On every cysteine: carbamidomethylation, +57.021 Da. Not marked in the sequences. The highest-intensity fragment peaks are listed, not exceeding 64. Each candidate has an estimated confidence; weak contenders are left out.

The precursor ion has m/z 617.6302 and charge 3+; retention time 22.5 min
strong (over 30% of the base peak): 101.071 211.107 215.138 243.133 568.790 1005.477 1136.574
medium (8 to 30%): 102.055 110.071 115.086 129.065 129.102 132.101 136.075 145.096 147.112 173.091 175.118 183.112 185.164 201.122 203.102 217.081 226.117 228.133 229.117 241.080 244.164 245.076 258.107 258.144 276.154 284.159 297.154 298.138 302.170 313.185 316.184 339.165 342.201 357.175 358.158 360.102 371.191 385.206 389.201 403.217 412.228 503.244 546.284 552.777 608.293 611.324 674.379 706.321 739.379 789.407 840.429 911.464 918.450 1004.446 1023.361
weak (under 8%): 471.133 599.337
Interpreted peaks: 147.112 y1+ +K, 412.228 y3+ +HQ, 611.324 y5+ +AQ, 739.379 y7+ +GA, 840.429 y8+ +T, 911.464 y9+ +A, 1136.574 y11+ +PQ, 568.790 y11++, 243.133 b2+ +IE, 358.158 b3+ +D, 129.102 y1-H2O+, 258.144 y2-NH3+, 215.138 a2+, 297.154 PQA internal, 360.102 DED internal, 101.071 imm Q, 102.055 imm E, 110.071 imm H
Possible sequences:
  IEDEDLPQATGAAQHQK [near certain]
Modifications: none
Elemental formula: C77H123N23O30
Share of listed intensity explained: 38%

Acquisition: The biological source of the sample is Actinia fragacea. Recorded for this sample: extract: SDT buffer protein extract, trypsin digest. The protein sample was treated with trypsin for digestion. The spectra come from Q Exactive HF, and fragmentation was by HCD.